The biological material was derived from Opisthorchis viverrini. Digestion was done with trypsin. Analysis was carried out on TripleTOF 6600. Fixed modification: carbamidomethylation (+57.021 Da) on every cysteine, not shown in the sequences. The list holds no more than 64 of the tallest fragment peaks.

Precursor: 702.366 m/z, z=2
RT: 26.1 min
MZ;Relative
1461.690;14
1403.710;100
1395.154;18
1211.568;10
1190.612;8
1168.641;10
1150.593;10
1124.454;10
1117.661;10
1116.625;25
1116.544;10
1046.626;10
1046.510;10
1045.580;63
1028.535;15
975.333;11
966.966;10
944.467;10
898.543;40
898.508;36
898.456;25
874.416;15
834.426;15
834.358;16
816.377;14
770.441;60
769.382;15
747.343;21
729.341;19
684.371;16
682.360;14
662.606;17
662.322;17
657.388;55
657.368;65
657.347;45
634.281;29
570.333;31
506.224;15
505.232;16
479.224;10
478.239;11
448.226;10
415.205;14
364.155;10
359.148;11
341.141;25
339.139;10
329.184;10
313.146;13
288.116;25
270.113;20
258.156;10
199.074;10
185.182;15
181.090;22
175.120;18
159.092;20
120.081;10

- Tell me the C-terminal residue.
  Arginine, symbol R.

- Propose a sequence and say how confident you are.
  1) ESAAFQLSPANIR (0.99)

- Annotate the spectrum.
  120.081 = imm(F) | 175.120 = y1 | 199.074 = b2-H2O | 270.113 = b3-H2O | 288.116 = b3 | 329.184 = y6++ | 341.141 = b4-H2O | 359.148 = b4 | 506.224 = b5 | 570.333 = y5 | 634.281 = b6 | 657.368 = y6 | 729.341 = b7-H2O | 747.343 = b7 | 770.441 = y7 | 816.377 = b8-H2O | 834.426 = b8 | 898.508 = y8 | 1028.535 = y9-NH3 | 1045.580 = y9 | 1116.544 = b11 | 1116.625 = y10 | 1211.568 = b12-H2O | 1403.710 = parent